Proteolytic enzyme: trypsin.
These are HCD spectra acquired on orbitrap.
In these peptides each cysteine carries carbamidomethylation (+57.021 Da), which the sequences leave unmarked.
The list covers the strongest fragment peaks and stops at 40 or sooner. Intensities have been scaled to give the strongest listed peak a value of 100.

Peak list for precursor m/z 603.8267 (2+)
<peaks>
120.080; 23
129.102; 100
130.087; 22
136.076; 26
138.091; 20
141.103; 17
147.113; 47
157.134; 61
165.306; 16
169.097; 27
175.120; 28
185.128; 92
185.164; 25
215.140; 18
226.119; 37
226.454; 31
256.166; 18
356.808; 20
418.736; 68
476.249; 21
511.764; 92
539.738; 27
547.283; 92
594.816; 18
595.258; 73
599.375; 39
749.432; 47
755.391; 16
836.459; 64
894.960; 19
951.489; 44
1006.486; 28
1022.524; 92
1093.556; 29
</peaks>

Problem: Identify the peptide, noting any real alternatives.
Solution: LAADSGFKLER (firm, 99%)

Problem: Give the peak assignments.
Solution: imm F at 120.08; a_2 at 157.13; y_1 at 175.12; b_2 at 185.13; b_3 at 256.17; y_7++ at 418.74; y_8++ at 476.25; y_9++ at 511.76; y_10++ at 547.28; parent-H2O++ at 594.82; y_6 at 749.43; y_7 at 836.46; y_8 at 951.49; y_9 at 1022.52; y_10 at 1093.56

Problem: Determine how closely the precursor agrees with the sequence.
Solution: The theoretical value, m/z 603.8275, yields a relative error of -1.3 ppm.